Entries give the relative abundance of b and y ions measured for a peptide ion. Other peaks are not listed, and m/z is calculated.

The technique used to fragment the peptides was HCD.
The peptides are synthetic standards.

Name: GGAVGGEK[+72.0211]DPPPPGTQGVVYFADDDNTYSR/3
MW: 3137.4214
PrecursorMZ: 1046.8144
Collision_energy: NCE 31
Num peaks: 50
175.119 31 y(1)
186.087 35 b(3)
262.151 16 y(2)
285.156 30 b(4)
342.177 4 b(5)
399.199 7 b(6)
422.196 1 b(9)++
425.214 15 y(3)
519.249 3 b(11)++
526.262 10 y(4)
528.241 21 b(7)
602.249 11 y(10)++
640.305 52 y(5)
683.781 3 y(11)++
695.336 9 b(15)++
728.357 20 b(8)
755.332 23 y(6)
759.365 7 b(16)++
787.876 35 b(17)++
837.410 10 b(18)++
843.384 100 b(9)
870.359 54 y(7)
875.389 4 y(15)++
940.437 9 b(10)
954.424 3 y(17)++
985.386 79 y(8)
1002.950 8 y(18)++
1037.490 34 b(11)
1051.477 35 y(19)++
1056.423 84 y(9)
1077.529 2 b(22)++
1100.003 14 y(20)++
1134.543 33 b(12)
1148.529 23 y(21)++
1192.556 3 b(24)++
1203.491 81 y(10)
1206.043 5 y(22)++
1288.617 8 b(14)
1306.101 4 y(23)++
1307.091 3 b(26)++
1357.615 4 b(27)++
1366.555 69 y(11)
1389.664 14 b(15)
1427.644 10 y(26)++
1465.623 26 y(12)
1574.745 2 b(17)
1621.713 1 y(14)
1673.813 3 b(18)
1749.771 1 y(15)
1772.881 1 b(19)

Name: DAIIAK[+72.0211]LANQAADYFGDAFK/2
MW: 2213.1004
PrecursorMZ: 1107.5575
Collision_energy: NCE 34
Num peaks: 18
147.113 23 y(1)
187.071 20 b(2)
294.181 23 y(2)
300.155 100 b(3)
365.218 20 y(3)
413.239 34 b(4)
480.245 13 y(4)
484.277 25 b(5)
537.267 36 y(5)
684.335 29 y(6)
684.393 19 b(6)
847.398 40 y(7)
962.425 10 y(8)
1033.463 20 y(9)
1104.500 25 y(10)
1346.601 12 y(12)
1417.638 18 y(13)
1530.722 9 y(14)

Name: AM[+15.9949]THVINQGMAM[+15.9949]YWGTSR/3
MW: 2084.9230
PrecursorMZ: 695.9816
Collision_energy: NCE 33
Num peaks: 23
175.119 44 y(1)
219.080 14 b(2)
262.151 5 y(2)
363.199 7 y(3)
392.195 4 b(7)++
420.220 72 y(4)
456.224 10 b(8)++
457.186 13 b(4)
484.735 33 b(9)++
550.255 17 b(10)++
556.255 27 b(5)
585.773 5 b(11)++
606.299 79 y(5)
669.339 22 b(6)
769.363 100 y(6)
783.382 22 b(7)
911.440 11 b(8)
916.398 31 y(7)
968.462 58 b(9)
987.435 38 y(8)
1099.502 11 b(10)
1170.539 11 b(11)
1175.497 9 y(10)

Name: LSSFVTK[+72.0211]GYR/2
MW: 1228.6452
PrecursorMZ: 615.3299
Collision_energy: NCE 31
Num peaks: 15
175.119 33 y(1)
201.123 35 b(2)
288.155 7 b(3)
338.182 6 y(2)
395.204 32 y(3)
435.224 3 b(4)
471.756 7 y(7)++
515.272 1 y(8)++
534.292 10 b(5)
595.320 15 y(4)
696.367 98 y(5)
795.436 100 y(6)
942.504 43 y(7)
1029.536 59 y(8)
1116.568 41 y(9)

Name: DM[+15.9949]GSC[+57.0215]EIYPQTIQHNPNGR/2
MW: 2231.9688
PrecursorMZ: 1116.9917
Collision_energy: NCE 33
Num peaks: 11
175.119 9 y(1)
263.070 7 b(2)
407.123 6 b(4)
443.236 41 y(4)
557.279 24 y(5)
694.338 19 y(6)
822.397 19 y(7)
1036.528 11 y(9)
1261.640 100 y(11)
1424.703 40 y(12)
1537.787 7 y(13)

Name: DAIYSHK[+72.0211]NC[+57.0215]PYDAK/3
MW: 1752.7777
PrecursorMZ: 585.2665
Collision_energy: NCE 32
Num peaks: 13
147.113 100 y(1)
187.071 71 b(2)
218.150 89 y(2)
297.150 27 y(5)++
300.155 34 b(3)
333.177 20 y(3)
444.217 3 b(7)++
496.240 24 y(4)
501.238 5 b(8)++
593.293 44 y(5)
602.774 2 y(9)++
887.426 4 b(7)
1001.469 9 b(8)

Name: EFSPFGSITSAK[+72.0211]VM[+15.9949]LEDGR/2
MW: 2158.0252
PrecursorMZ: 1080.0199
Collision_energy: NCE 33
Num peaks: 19
175.119 43 y(1)
232.140 85 y(2)
277.118 12 b(2)
347.167 22 y(3)
364.150 7 b(3)
476.210 27 y(4)
589.294 33 y(5)
736.329 27 y(6)
835.398 35 y(7)
898.448 19 y(16)++
1035.514 59 y(8)
1106.551 28 y(9)
1193.583 63 y(10)
1294.631 100 y(11)
1407.715 30 y(12)
1494.747 23 y(13)
1551.768 44 y(14)
1683.830 11 b(15)
1795.890 8 y(16)